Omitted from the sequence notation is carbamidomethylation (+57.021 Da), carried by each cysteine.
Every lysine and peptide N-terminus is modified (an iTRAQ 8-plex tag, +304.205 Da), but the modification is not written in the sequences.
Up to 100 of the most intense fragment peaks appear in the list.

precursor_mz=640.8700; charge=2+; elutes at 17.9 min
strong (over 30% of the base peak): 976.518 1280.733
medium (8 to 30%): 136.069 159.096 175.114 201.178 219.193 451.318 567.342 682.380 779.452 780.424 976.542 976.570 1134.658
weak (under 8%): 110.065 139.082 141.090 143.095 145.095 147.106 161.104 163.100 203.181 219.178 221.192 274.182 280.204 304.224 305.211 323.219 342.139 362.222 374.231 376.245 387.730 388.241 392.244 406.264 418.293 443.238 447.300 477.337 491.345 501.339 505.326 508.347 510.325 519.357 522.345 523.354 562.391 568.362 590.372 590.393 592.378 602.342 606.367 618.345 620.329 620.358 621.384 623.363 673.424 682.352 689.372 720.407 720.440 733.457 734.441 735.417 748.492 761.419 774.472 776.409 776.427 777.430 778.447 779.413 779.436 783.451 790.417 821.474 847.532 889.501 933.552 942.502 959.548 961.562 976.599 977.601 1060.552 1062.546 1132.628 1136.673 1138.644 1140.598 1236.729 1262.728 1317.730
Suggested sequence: SISATGWVR [90%]
Modifications: only the fixed ones | Elemental formula: C50[13C]7H93N16[15N]O16 | Mass error: +4.9 ppm | Explained intensity: 24% | Bonds covered: 6 of 8 | Protein match: Peptide N-acetyl-beta-D-glucosaminyl asparaginase amidase A N-terminal domain-containing protein (Ahy_A03g014748, A0A445DYP0) | Residues: 415-423 | Observed mass: 1279.725 Da | Residues the ladder does not order: T5-G6, V8-R9
Identified fragments: 274.18 (y(2)), 618.35 (y(5)), 689.37 (y(6)), 776.41 (y(7)), 889.50 (y(8)), 392.24 (b(1)), 505.33 (b(2)), 821.47 (b(6)), 443.24 (y(3)-NH3), 477.34 (a(2)), 1280.73 (p), 305.21 (whole tag)

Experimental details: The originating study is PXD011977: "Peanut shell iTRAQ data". Organism: Arachis hypogaea. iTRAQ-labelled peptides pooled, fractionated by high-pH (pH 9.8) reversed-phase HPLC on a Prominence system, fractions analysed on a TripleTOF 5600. Proteins were digested with trypsin. Data were collected on TripleTOF 5600.